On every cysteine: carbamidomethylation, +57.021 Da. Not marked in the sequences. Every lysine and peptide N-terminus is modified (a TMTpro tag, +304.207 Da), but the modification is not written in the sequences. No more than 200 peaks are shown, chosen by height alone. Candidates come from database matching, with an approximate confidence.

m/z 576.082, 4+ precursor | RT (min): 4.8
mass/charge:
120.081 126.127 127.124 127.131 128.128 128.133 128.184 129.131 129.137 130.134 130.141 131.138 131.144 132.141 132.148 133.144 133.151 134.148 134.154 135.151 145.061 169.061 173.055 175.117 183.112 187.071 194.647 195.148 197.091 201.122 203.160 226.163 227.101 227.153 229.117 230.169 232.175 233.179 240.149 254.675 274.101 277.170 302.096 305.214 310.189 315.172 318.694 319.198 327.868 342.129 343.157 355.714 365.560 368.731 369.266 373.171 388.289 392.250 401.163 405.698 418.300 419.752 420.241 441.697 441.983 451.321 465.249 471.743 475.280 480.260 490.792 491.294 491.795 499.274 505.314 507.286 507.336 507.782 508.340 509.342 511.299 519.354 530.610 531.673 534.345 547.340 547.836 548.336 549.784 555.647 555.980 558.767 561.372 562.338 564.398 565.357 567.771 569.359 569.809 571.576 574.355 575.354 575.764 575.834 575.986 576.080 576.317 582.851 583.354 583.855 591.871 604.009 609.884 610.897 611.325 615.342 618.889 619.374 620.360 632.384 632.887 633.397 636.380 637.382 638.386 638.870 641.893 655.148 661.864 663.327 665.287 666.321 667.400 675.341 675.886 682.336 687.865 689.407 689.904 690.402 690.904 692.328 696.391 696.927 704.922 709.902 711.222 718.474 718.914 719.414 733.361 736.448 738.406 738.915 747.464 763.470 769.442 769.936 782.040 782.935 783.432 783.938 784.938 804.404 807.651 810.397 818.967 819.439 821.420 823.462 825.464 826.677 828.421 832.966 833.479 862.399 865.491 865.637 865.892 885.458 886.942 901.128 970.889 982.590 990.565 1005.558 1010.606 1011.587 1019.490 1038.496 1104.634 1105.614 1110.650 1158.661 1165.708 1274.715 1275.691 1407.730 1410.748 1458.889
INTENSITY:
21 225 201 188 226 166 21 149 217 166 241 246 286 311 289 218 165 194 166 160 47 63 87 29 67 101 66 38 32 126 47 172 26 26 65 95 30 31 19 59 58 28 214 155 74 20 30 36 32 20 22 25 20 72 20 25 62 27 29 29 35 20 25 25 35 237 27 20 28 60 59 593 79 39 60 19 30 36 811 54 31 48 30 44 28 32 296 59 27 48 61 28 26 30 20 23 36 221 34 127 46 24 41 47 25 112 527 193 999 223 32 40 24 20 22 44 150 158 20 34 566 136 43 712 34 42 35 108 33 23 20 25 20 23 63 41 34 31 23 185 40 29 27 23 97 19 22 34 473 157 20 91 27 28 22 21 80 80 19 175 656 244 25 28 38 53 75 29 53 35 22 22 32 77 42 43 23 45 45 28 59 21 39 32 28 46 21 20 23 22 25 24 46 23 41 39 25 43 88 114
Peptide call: KEDIAVN(+0.98)GEVEGK [confident, 99%]
Elemental formula: C82[13C]21H172N18[15N]6O33
Calculated mass: 2300.3045 Da
Backbone bonds with an ion: 11 of 12
Protein match: Neurofilament medium polypeptide (NEFM, P07197)
Location: 797-809
Protein's organism: Homo sapiens
Neutral mass: 2300.299 Da
Residues whose order the peaks leave open: E2-D3
Peak assignments: reporter ion = 126.13 | reporter ion = 127.12 | reporter ion = 127.13 | reporter ion = 128.13 | reporter ion = 128.13 | reporter ion = 129.13 | reporter ion = 129.14 | reporter ion = 130.13 | reporter ion = 130.14 | reporter ion = 131.14 | reporter ion = 131.14 | reporter ion = 132.14 | reporter ion = 132.15 | reporter ion = 133.14 | reporter ion = 133.15 | reporter ion = 134.15 | reporter ion = 134.15 | reporter ion = 135.15 | int N(+0.98)G-CO = 145.06 | int GE-H2O = 169.06 | int N(+0.98)G = 173.06 | int GE = 187.07 | int DI-CO = 201.12 | y1++ = 226.16 | int DI = 229.12 | y2++ = 254.68 | int N(+0.98)GE = 302.10 | intact tag = 305.21 | y3-H2O++ = 310.19 | y3++ = 319.20 | int AVN(+0.98)G = 343.16 | y4++ = 368.73 | b1++ = 369.27 | int VN(+0.98)GE = 401.16 | y1+ = 451.32 | b3++ = 491.29 | b3++ isotope = 491.80 | y2+ = 508.34 | y2+ isotope = 509.34 | b4++ = 547.84 | b4++ isotope = 548.34 | precursor-H2O++++ = 571.58 | b5-H2O++ = 574.36 | precursor++++ = 576.08 | b5++ = 583.35 | b5++ isotope = 583.86 | y3-H2O+ = 619.37 | y3-NH3+ = 620.36 | b6++ = 632.89 | y3+ = 637.38 | y3+ isotope = 638.39 | b7++ = 690.40 | b7++ isotope = 690.90 | b8-H2O++ = 709.90 | b8++ = 718.91 | b8++ isotope = 719.41 | y4+ = 736.45 | b9++ = 783.43 | b9++ isotope = 783.94 | b10++ = 832.97 | y5+ = 865.49 | b5+ = 1165.71

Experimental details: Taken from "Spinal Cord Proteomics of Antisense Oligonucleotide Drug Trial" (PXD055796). This sample is of Homo sapiens origin. Conditions of this sample: run type: fraction series; material: spinal cord tissue; extract: high-pH reversed-phase peptide fraction; fraction: 60. Protease for the digest: trypsin. Instrument used: Orbitrap Astral. Fragmentation used: HCD.